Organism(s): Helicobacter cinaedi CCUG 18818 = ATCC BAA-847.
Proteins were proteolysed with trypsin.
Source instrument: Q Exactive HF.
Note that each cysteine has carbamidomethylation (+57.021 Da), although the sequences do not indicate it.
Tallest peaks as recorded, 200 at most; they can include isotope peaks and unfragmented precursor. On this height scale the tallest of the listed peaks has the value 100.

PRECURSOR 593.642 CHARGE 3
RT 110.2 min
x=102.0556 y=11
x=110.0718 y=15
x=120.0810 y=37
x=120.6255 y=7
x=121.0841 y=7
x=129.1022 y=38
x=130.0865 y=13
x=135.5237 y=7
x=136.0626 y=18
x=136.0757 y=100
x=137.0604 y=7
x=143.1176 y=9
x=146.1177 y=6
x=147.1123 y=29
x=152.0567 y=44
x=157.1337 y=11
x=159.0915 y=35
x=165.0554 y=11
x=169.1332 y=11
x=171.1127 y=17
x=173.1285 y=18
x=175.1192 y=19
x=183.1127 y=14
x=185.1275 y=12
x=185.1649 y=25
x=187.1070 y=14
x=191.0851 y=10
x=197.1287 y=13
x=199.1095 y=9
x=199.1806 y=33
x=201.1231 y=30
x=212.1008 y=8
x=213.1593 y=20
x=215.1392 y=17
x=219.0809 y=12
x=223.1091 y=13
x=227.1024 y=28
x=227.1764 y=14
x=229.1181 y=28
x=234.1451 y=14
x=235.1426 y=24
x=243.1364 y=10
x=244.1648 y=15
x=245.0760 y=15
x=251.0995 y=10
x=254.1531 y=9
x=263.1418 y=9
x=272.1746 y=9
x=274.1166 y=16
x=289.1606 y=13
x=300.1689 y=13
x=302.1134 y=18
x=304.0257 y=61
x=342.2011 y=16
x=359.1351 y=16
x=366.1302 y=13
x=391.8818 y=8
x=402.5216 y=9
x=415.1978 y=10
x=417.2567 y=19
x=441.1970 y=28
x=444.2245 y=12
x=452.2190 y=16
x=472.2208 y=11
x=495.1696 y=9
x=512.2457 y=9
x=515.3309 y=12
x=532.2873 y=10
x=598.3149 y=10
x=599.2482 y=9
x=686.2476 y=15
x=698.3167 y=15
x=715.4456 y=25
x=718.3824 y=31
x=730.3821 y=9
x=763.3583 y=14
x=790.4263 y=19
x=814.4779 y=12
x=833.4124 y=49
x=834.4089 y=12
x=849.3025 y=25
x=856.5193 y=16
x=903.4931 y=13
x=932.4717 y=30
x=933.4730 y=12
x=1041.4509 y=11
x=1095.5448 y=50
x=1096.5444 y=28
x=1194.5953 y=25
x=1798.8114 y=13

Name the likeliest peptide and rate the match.
LGDWLVYVDSVDNRK
P(correct): 99%

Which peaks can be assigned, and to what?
{"147.1123": "y1", "417.2567": "y3", "532.2873": "y4", "718.3824": "y6", "833.4124": "y7", "932.4717": "y8", "1095.5448": "y9", "1194.5953": "y10", "171.1127": "b2", "472.2208": "b4", "129.1022": "y1-18", "130.0865": "y1-17", "143.1176": "a2", "444.2245": "a4", "359.1351": "int GDW", "415.1978": "int DWL", "136.0757": "immonium Y", "159.0915": "immonium W", "834.4089": "y7 isotope", "933.4730": "y8 isotope", "1096.5444": "y9 isotope"}
Probably mixed in: LDLAPEVDVEVM(+15.99)SMSK [z=3] - b2 229.1181, y2 234.1451, b3 342.2011, y4 452.2190, y5 599.2482, y6 698.3167